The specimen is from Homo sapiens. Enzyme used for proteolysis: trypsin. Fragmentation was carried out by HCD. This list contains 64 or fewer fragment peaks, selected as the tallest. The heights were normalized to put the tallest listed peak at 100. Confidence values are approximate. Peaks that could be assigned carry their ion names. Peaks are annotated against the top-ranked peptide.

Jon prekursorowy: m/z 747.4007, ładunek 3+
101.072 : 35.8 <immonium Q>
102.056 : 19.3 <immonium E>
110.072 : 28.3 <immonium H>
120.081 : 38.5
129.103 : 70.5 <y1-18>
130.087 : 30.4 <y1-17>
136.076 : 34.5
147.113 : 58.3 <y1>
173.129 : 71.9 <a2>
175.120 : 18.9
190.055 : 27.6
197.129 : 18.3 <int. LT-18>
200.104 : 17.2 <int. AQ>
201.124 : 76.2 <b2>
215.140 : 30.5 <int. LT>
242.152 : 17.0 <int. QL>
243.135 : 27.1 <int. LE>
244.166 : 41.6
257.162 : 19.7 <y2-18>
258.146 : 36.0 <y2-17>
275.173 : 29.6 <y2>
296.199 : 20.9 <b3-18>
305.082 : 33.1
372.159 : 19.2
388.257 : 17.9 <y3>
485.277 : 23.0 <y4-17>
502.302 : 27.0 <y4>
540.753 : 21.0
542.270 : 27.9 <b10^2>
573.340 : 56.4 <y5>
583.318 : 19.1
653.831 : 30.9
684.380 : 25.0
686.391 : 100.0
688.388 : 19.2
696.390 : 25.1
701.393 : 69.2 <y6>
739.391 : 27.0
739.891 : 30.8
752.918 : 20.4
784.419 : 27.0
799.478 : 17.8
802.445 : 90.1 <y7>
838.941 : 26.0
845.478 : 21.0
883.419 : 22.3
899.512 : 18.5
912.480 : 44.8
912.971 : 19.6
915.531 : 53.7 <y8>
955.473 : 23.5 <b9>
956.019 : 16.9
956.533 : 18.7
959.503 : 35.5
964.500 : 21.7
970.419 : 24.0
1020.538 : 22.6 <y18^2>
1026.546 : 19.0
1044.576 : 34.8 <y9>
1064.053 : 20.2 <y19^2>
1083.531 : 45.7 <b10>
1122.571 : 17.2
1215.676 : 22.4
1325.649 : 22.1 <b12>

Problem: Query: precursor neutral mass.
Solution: The neutral mass is 2239.180 Da, from (m/z − 1.00728) × 3.

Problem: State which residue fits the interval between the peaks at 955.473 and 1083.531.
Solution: It works out to 128.058, which fits glutamine (Q) (residue mass 128.059).

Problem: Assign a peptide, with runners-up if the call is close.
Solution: LSLSNMHTAQLELTQANLQK
Match confidence: confident

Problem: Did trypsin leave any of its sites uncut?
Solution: No.

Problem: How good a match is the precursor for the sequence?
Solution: The m/z should be 747.3950 in theory, so the error is +7.7 ppm.